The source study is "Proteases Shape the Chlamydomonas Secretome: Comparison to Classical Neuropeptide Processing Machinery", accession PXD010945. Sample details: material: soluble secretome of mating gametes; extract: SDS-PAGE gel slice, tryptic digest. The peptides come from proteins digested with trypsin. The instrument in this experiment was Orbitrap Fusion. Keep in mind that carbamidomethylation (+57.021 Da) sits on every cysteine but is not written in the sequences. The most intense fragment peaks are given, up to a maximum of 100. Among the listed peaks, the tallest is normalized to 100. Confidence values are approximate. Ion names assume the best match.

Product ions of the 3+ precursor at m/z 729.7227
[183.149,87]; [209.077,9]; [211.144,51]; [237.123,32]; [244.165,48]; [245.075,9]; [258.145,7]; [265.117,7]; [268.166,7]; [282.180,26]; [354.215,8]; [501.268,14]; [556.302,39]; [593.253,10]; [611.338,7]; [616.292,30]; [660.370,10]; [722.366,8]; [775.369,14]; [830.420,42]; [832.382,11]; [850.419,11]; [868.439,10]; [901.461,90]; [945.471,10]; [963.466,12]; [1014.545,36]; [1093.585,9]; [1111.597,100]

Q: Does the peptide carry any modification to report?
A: No.

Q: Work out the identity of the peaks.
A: {"183.149": "IP-CO internal", "211.144": "IP internal", "237.123": "a2", "244.165": "y2", "245.075": "DE internal", "258.145": "SLG internal", "265.117": "b2", "268.166": "GIP internal", "282.180": "PLA internal", "354.215": "y3-H2O", "501.268": "y4", "556.302": "y10++", "593.253": "b5", "611.338": "PLATLD internal", "616.292": "y5", "830.420": "y7", "901.461": "y8", "945.471": "b9-H2O", "1014.545": "y9", "1093.585": "y10-H2O", "1111.597": "y10"}

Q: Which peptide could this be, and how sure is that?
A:
#1 TYEQALSLGIPLATLDEQPK	99%

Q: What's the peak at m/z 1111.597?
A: What appears at m/z 1111.597 is y10, namely the last 10 residues (PLATLDEQPK), charge 1+.

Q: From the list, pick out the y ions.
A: y2, y4, y5, y7, y8, y9 and y10.

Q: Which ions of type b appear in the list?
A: b2 and b5.